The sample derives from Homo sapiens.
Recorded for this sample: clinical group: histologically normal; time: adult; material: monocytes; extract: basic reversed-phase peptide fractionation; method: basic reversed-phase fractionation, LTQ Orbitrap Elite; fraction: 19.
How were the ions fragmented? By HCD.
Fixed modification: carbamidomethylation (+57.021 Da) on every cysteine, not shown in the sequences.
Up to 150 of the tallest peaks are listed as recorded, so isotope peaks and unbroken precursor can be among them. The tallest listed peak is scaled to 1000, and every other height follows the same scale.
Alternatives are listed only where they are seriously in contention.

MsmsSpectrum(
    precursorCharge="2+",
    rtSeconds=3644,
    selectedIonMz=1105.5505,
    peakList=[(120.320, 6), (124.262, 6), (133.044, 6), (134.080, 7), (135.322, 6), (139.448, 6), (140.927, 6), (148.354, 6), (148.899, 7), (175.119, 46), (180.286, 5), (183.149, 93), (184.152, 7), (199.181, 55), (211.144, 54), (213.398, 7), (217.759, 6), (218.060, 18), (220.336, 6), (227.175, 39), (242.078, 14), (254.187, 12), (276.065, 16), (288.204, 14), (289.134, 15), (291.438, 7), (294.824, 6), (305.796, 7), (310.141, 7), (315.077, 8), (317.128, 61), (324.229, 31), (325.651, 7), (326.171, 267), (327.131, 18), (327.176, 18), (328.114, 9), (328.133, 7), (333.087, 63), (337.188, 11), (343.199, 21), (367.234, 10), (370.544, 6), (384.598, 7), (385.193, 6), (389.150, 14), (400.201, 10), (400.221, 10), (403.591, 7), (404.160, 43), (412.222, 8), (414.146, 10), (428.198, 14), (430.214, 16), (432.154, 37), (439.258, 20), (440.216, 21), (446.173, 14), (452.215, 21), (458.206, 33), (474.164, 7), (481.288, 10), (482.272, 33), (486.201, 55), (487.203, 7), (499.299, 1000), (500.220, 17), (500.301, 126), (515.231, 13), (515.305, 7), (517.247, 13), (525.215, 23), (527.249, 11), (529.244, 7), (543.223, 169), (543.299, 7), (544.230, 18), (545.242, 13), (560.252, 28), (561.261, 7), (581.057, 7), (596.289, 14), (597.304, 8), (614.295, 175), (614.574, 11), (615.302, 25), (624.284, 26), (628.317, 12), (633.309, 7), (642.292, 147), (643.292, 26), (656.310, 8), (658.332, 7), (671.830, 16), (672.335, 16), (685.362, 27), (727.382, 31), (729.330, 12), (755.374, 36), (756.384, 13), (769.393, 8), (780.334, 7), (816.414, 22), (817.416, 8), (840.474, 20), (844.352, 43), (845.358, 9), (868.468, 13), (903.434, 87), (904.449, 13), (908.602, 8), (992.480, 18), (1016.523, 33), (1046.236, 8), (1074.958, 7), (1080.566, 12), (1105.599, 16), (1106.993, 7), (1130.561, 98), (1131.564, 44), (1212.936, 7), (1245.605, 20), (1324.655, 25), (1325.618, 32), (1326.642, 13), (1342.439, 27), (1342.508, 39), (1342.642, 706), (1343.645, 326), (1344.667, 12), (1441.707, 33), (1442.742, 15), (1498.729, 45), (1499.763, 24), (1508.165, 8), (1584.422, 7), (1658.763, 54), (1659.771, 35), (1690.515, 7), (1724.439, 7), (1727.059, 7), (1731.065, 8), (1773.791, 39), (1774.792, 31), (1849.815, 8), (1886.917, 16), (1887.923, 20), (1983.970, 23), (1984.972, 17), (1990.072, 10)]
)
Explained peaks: 175.119: y(1) +R | 288.204: y(2) +I | 499.299: y(4) +PN | 685.362: y(6) +AD | 903.434: y(8) +SM | 1016.523: y(9) +L | 1130.561: y(10) +N | 1342.642: y(12) +PD | 671.830: y(12)^2+ | 1441.707: y(13) +V | 1498.729: y(14) +G | 1658.763: y(15) +C | 1773.791: y(16) +D | 227.175: b(2) +LL | 324.229: b(3) +P | 769.393: b(7) | 868.468: b(8) +V | 481.288: y(4)-18 | 482.272: y(4)-17 | 597.304: y(5)-17 | 614.295: y(11)-18^2+ | 1325.618: y(12)-17 | 199.181: a(2) | 183.149: internal LP-28 | 211.144: internal LP | 218.060: internal CG | 276.065: internal DC | 317.128: internal CGV | 326.171: internal PLD | 327.131: internal PDN | 333.087: internal DCG | 389.150: internal LDC | 432.154: internal DCGV | 439.258: internal LPLD | 440.216: internal PDNL | 446.173: internal LDCG | 486.201: internal PLDC | 527.249: internal PDNLS | 543.223: internal PLDCG | 642.292: internal PLDCGV | 133.044: imm(C(cam)) | 184.152: internal LP-28 iso1 | 327.176: internal PLD iso1 | 328.133: internal PDN iso1 | 487.203: internal PLDC iso1 | 500.301: y(4) iso1 | 544.230: internal PLDCG iso1 | 643.292: internal PLDCGV iso1 | 672.335: y(12)^2+ iso1 | 1131.564: y(10) iso1 | 1343.645: y(12) iso1 | 1659.771: y(15) iso1 | 1774.792: y(16) iso1
Hits:
1) LLPLDCGVPDNLSMADPNIR (0.99)
Elemental formula: C94H156N26O31S2; Theoretical neutral mass: 2209.0871 Da; Matched intensity: 77%; Bond coverage: 14 of 19; Protein match: Stimulator of interferon genes protein (STING1, Q86WV6); Protein positions: 201-220; Precursor neutral mass: 2209.086 Da; Stretches of unproven order: P9-D10, S13-M14, A15-D16, P17-N18